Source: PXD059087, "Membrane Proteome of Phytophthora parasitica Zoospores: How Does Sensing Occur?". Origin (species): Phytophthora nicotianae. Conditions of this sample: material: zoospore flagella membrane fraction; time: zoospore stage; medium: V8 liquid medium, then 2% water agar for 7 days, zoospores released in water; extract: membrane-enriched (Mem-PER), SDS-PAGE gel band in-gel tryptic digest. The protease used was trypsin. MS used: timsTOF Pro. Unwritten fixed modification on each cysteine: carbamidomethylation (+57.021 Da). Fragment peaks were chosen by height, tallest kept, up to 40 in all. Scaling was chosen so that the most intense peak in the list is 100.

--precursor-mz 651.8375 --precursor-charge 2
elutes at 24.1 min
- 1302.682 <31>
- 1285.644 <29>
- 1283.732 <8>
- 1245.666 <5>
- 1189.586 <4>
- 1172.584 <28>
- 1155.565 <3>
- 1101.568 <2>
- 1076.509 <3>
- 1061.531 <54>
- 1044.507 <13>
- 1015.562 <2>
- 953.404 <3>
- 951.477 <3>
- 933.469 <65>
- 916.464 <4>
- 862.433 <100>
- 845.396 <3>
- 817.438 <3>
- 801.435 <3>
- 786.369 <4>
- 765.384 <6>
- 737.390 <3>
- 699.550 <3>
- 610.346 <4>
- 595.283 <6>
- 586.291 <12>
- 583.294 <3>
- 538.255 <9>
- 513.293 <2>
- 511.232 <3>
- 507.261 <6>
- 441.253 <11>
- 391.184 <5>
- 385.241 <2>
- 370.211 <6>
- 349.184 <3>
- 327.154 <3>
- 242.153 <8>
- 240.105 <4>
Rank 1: LQQAPNLFDEK
Estimated probability: 99%
Theoretical neutral mass: 1301.6616 Da; Share of listed intensity explained: 75%; Bonds covered: 7 of 10; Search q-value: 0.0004; Neutral mass: 1301.660 Da; Residues the ladder does not order: N6-L7, D9-K11
Fragment matches:
ion	m/z
y7	862.433
y8	933.469
y9	1061.531
precursor	1302.682
y10-NH3	1172.584
y9-NH3	1044.507
y10-H2O++	586.291
b4	441.253
y4	538.255
b2	242.153
y6	765.384
b3	370.211
y3	391.184
y10	1189.586
y7-NH3	845.396